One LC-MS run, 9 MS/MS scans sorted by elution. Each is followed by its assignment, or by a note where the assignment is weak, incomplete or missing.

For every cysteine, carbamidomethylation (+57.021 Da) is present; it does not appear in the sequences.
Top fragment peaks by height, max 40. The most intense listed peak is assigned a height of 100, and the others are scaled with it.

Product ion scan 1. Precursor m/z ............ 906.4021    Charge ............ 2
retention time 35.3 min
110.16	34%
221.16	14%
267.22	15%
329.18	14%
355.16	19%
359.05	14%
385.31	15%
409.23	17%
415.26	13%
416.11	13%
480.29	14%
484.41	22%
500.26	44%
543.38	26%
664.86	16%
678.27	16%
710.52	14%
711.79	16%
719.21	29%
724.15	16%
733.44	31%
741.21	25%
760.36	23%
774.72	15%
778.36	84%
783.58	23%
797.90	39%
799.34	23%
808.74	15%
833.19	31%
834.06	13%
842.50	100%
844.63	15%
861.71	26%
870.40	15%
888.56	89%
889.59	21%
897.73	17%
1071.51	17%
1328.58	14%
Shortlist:
1) LRDN[+0.9840]PQCADQEHEAK | probable, 95%
Fragment ions:
110.16	34% "imm(H)"
221.16	14% "unknown"
267.22	15% "unknown"
329.18	14% "y3-18"
355.16	19% "unknown"
359.05	14% "unknown"
385.31	15% "b3"
409.23	17% "unknown"
415.26	13% "unknown"
416.11	13% "unknown"
480.29	14% "unknown"
484.41	22% "y4"
500.26	44% "b4"
543.38	26% "unknown"
664.86	16% "b11(2+)"
678.27	16% "unknown"
710.52	14% "unknown"
711.79	16% "unknown"
719.21	29% "unknown"
724.15	16% "unknown"
733.44	31% "b12(2+)"
741.21	25% "y6"
760.36	23% "unknown"
774.72	15% "unknown"
778.36	84% "unknown"
783.58	23% "unknown"
797.90	39% "b13(2+)"
799.34	23% "unknown"
808.74	15% "unknown"
833.19	31% "b14(2+)"
834.06	13% "unknown"
842.50	100% "unknown"
844.63	15% "unknown"
861.71	26% "unknown"
870.40	15% "unknown"
888.56	89% "unknown"
889.59	21% "unknown"
897.73	17% "prec-18(2+)"
1071.51	17% "b9"
1328.58	14% "b11"

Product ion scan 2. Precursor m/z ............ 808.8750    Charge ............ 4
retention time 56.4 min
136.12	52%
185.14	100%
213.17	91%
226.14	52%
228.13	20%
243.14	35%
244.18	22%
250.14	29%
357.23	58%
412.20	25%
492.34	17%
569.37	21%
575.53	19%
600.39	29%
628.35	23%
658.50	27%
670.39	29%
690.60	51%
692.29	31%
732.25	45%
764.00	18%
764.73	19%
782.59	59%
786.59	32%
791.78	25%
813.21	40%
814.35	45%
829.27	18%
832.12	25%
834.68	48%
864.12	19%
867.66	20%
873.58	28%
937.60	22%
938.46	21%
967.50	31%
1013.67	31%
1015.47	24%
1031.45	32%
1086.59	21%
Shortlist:
1) LVIENYPQGESEMVTM[+31.9898]PNHPNKPEM[+15.9949]GSR | outside chance, 25%
2) LVIENYPQGESEM[+31.9898]VTMPNHPNKPEM[+15.9949]GSR | outside chance, 15%
Fragment ions (first sequence):
136.12	52% "imm(Y)"
185.14	100% "a2"
213.17	91% "b2"
226.14	52% "unknown"
228.13	20% "b4(2+)"
243.14	35% "unknown"
244.18	22% "unknown"
250.14	29% "unknown"
357.23	58% "unknown"
412.20	25% "unknown"
492.34	17% "unknown"
569.37	21% "b5"
575.53	19% "unknown"
600.39	29% "unknown"
628.35	23% "unknown"
658.50	27% "unknown"
670.39	29% "unknown"
690.60	51% "y12(2+)"
692.29	31% "y6"
732.25	45% "b6"
764.00	18% "unknown"
764.73	19% "unknown"
782.59	59% "unknown"
786.59	32% "b14-18(2+)"
791.78	25% "unknown"
813.21	40% "unknown"
814.35	45% "unknown"
829.27	18% "b7"
832.12	25% "unknown"
834.68	48% "y22(3+)"
864.12	19% "unknown"
867.66	20% "unknown"
873.58	28% "unknown"
937.60	22% "y16(2+)"
938.46	21% "unknown"
967.50	31% "unknown"
1013.67	31% "unknown"
1015.47	24% "unknown"
1031.45	32% "y9"
1086.59	21% "unknown"

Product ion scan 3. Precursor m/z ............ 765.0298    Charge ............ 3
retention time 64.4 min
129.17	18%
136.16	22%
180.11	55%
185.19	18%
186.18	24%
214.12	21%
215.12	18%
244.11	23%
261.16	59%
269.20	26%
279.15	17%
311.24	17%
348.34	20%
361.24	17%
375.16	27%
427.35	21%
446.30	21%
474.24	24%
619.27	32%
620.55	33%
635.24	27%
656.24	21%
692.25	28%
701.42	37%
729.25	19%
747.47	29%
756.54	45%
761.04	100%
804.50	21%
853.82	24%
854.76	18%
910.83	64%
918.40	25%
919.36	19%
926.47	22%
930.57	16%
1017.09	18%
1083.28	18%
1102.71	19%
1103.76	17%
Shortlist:
1) IM[+15.9949]NVLGEPVDM[+31.9898]KGEIGEEER | uncertain, 40%
Fragment ions:
129.17	18% "unknown"
136.16	22% "unknown"
180.11	55% "unknown"
185.19	18% "unknown"
186.18	24% "unknown"
214.12	21% "unknown"
215.12	18% "unknown"
244.11	23% "unknown"
261.16	59% "b2"
269.20	26% "unknown"
279.15	17% "unknown"
311.24	17% "unknown"
348.34	20% "unknown"
361.24	17% "unknown"
375.16	27% "b3"
427.35	21% "unknown"
446.30	21% "unknown"
474.24	24% "b4"
619.27	32% "y5"
620.55	33% "unknown"
635.24	27% "unknown"
656.24	21% "unknown"
692.25	28% "unknown"
701.42	37% "unknown"
729.25	19% "unknown"
747.47	29% "unknown"
756.54	45% "unknown"
761.04	100% "y13(2+)"
804.50	21% "unknown"
853.82	24% "y15(2+)"
854.76	18% "unknown"
910.83	64% "y16(2+)"
918.40	25% "y8"
919.36	19% "y8+i"
926.47	22% "unknown"
930.57	16% "unknown"
1017.09	18% "y18(2+)"
1083.28	18% "unknown"
1102.71	19% "unknown"
1103.76	17% "unknown"

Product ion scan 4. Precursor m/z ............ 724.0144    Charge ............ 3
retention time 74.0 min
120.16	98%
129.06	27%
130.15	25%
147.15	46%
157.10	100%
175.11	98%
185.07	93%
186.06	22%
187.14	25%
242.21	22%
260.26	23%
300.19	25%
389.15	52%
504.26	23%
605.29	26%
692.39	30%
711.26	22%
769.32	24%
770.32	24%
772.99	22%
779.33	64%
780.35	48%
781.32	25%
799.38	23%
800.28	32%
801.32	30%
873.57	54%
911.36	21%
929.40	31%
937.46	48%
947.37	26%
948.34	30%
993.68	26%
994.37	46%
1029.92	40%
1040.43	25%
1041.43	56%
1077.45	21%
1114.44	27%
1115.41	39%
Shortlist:
1) LALQFRPDN[+0.9840]GFMSSTDVDR | favoured, 80%
2) LALQFR[+0.9840]PDNGFMSSTDVDR | outside chance, 10%
Fragment ions (first sequence):
120.16	98% "imm(F)"
129.06	27% "unknown"
130.15	25% "unknown"
147.15	46% "unknown"
157.10	100% "a2 or y1-18"
175.11	98% "y1"
185.07	93% "b2"
186.06	22% "unknown"
187.14	25% "unknown"
242.21	22% "unknown"
260.26	23% "unknown"
300.19	25% "unknown"
389.15	52% "y3"
504.26	23% "y4"
605.29	26% "y5"
692.39	30% "y6"
711.26	22% "unknown"
769.32	24% "unknown"
770.32	24% "unknown"
772.99	22% "unknown"
779.33	64% "y7"
780.35	48% "unknown"
781.32	25% "unknown"
799.38	23% "y14(2+)"
800.28	32% "unknown"
801.32	30% "unknown"
873.57	54% "unknown"
911.36	21% "unknown"
929.40	31% "unknown"
937.46	48% "unknown"
947.37	26% "unknown"
948.34	30% "unknown"
993.68	26% "y17(2+)"
994.37	46% "unknown"
1029.92	40% "unknown"
1040.43	25% "y9-17"
1041.43	56% "unknown"
1077.45	21% "unknown"
1114.44	27% "y10"
1115.41	39% "unknown"

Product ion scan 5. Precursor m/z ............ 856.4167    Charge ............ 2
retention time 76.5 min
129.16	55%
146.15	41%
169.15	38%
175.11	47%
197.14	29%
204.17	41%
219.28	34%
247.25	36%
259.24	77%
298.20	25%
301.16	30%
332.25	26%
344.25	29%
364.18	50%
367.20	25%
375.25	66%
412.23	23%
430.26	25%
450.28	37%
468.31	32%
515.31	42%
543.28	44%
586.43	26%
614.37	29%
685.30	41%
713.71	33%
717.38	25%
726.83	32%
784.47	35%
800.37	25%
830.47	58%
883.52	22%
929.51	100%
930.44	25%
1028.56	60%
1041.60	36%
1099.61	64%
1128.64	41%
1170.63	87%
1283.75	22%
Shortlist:
1) [+26.0157]-IFGPVKDYECLCGK | outside chance, 35%
Fragment ions:
129.16	55% "y1-18"
146.15	41% "unknown"
169.15	38% "unknown"
175.11	47% "unknown"
197.14	29% "unknown"
204.17	41% "y2"
219.28	34% "unknown"
247.25	36% "unknown"
259.24	77% "a2"
298.20	25% "unknown"
301.16	30% "unknown"
332.25	26% "unknown"
344.25	29% "b3"
364.18	50% "y3"
367.20	25% "unknown"
375.25	66% "unknown"
412.23	23% "unknown"
430.26	25% "unknown"
450.28	37% "unknown"
468.31	32% "unknown"
515.31	42% "unknown"
543.28	44% "unknown"
586.43	26% "unknown"
614.37	29% "unknown"
685.30	41% "y11(2+)"
713.71	33% "y12(2+)"
717.38	25% "unknown"
726.83	32% "unknown"
784.47	35% "unknown"
800.37	25% "unknown"
830.47	58% "unknown"
883.52	22% "unknown"
929.51	100% "y7"
930.44	25% "y7+i"
1028.56	60% "unknown"
1041.60	36% "unknown"
1099.61	64% "unknown"
1128.64	41% "unknown"
1170.63	87% "unknown"
1283.75	22% "unknown"

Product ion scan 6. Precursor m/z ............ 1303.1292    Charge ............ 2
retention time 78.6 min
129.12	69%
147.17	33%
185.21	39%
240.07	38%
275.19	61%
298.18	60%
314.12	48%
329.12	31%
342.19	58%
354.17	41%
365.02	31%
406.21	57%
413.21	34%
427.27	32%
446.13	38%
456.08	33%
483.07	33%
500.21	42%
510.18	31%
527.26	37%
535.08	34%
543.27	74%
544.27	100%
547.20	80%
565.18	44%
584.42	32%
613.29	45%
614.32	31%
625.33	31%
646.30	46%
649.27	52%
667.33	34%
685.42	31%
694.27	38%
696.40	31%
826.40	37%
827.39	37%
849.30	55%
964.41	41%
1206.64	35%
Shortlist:
1) ADGQQLVNQAM[+15.9949]GGILQDSINEMGAK isolated at M+1 | probable, 90%
Fragment ions:
129.12	69% "y1-18"
147.17	33% "y1"
185.21	39% "unknown"
240.07	38% "unknown"
275.19	61% "y3"
298.18	60% "unknown"
314.12	48% "unknown"
329.12	31% "unknown"
342.19	58% "unknown"
354.17	41% "b4-18"
365.02	31% "unknown"
406.21	57% "y4"
413.21	34% "unknown"
427.27	32% "unknown"
446.13	38% "unknown"
456.08	33% "unknown"
483.07	33% "unknown"
500.21	42% "b5"
510.18	31% "unknown"
527.26	37% "unknown"
535.08	34% "unknown"
543.27	74% "unknown"
544.27	100% "unknown"
547.20	80% "unknown"
565.18	44% "unknown"
584.42	32% "unknown"
613.29	45% "b6"
614.32	31% "unknown"
625.33	31% "unknown"
646.30	46% "unknown"
649.27	52% "y6"
667.33	34% "unknown"
685.42	31% "unknown"
694.27	38% "unknown"
696.40	31% "unknown"
826.40	37% "b8"
827.39	37% "unknown"
849.30	55% "y8"
964.41	41% "y9"
1206.64	35% "unknown"

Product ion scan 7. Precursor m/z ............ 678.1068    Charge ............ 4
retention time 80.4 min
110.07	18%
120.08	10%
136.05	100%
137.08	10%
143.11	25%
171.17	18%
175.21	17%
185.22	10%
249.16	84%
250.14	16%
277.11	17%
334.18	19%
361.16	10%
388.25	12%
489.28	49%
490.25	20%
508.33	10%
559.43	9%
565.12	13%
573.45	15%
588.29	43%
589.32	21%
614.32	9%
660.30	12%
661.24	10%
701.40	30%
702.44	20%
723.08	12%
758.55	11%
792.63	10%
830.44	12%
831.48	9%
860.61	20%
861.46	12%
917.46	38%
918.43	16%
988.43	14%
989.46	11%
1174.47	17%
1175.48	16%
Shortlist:
1) LYGLENSVLHASHLGEASELVTNVR isolated at M+1 | probable, 95%
Fragment ions:
110.07	18% "imm(H)"
120.08	10% "unknown"
136.05	100% "imm(Y)"
137.08	10% "unknown"
143.11	25% "unknown"
171.17	18% "unknown"
175.21	17% "y1"
185.22	10% "unknown"
249.16	84% "a2"
250.14	16% "unknown"
277.11	17% "b2"
334.18	19% "b3"
361.16	10% "unknown"
388.25	12% "y3"
489.28	49% "y4"
490.25	20% "y4+i"
508.33	10% "unknown"
559.43	9% "y10(2+)"
565.12	13% "unknown"
573.45	15% "unknown"
588.29	43% "y5"
589.32	21% "y5+i"
614.32	9% "unknown"
660.30	12% "unknown"
661.24	10% "unknown"
701.40	30% "y6"
702.44	20% "unknown"
723.08	12% "unknown"
758.55	11% "unknown"
792.63	10% "y22(3+)"
830.44	12% "y7"
831.48	9% "unknown"
860.61	20% "y16(2+)"
861.46	12% "unknown"
917.46	38% "y8"
918.43	16% "y8+i"
988.43	14% "y9"
989.46	11% "unknown"
1174.47	17% "y11"
1175.48	16% "y11+i"

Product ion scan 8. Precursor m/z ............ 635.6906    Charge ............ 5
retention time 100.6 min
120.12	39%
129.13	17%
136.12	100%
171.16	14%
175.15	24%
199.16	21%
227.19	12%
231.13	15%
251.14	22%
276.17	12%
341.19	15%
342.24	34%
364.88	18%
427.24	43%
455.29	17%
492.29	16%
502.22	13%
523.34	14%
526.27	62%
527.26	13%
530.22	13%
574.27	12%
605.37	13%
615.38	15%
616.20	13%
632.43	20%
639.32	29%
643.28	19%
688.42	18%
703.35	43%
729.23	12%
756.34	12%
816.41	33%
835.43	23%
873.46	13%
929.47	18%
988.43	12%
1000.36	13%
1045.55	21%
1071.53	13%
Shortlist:
1) YDNHLLEDYTEEEFKQMDSFIVHDR isolated at M+1 | secure, 99%
Fragment ions:
120.12	39% "imm(F)"
129.13	17% "unknown"
136.12	100% "imm(Y)"
171.16	14% "unknown"
175.15	24% "y1"
199.16	21% "unknown"
227.19	12% "unknown"
231.13	15% "unknown"
251.14	22% "a2"
276.17	12% "unknown"
341.19	15% "unknown"
342.24	34% "unknown"
364.88	18% "unknown"
427.24	43% "y3"
455.29	17% "unknown"
492.29	16% "unknown"
502.22	13% "a4"
523.34	14% "unknown"
526.27	62% "y4"
527.26	13% "y4+i"
530.22	13% "b4"
574.27	12% "unknown"
605.37	13% "unknown"
615.38	15% "unknown"
616.20	13% "unknown"
632.43	20% "unknown"
639.32	29% "y5"
643.28	19% "b5"
688.42	18% "y11(2+) or b11-18(2+)"
703.35	43% "unknown"
729.23	12% "unknown"
756.34	12% "b6"
816.41	33% "unknown"
835.43	23% "unknown"
873.46	13% "y7"
929.47	18% "unknown"
988.43	12% "y8"
1000.36	13% "b8"
1045.55	21% "unknown"
1071.53	13% "unknown"

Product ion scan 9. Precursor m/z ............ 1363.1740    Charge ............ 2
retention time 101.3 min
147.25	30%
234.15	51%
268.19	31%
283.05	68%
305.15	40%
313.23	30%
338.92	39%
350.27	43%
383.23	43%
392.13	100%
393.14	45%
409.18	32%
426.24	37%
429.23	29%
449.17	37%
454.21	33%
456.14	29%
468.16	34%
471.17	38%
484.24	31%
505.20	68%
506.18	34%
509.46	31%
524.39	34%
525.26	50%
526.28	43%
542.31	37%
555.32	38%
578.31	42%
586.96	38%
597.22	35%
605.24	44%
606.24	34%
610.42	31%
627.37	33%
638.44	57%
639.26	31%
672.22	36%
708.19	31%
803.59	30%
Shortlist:
1) MGPGQALQLFDGSNQVFDAEIISASK isolated at M+2 | favoured, 80%
Fragment ions:
147.25	30% "unknown"
234.15	51% "y2"
268.19	31% "unknown"
283.05	68% "unknown"
305.15	40% "y3"
313.23	30% "unknown"
338.92	39% "unknown"
350.27	43% "unknown"
383.23	43% "unknown"
392.13	100% "y4"
393.14	45% "unknown"
409.18	32% "unknown"
426.24	37% "unknown"
429.23	29% "unknown"
449.17	37% "unknown"
454.21	33% "unknown"
456.14	29% "unknown"
468.16	34% "unknown"
471.17	38% "b5"
484.24	31% "unknown"
505.20	68% "y5"
506.18	34% "unknown"
509.46	31% "unknown"
524.39	34% "unknown"
525.26	50% "unknown"
526.28	43% "unknown"
542.31	37% "b6"
555.32	38% "unknown"
578.31	42% "unknown"
586.96	38% "unknown"
597.22	35% "unknown"
605.24	44% "unknown"
606.24	34% "unknown"
610.42	31% "unknown"
627.37	33% "unknown"
638.44	57% "unknown"
639.26	31% "unknown"
672.22	36% "unknown"
708.19	31% "unknown"
803.59	30% "unknown"

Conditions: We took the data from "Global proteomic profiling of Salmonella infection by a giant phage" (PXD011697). Sample from Salmonella phage SPN3US. enzyme=trypsin. The experiment used Orbitrap Fusion Lumos as its mass spectrometer. Low-resolution MS/MS; allow 0.5 m/z on fragment masses.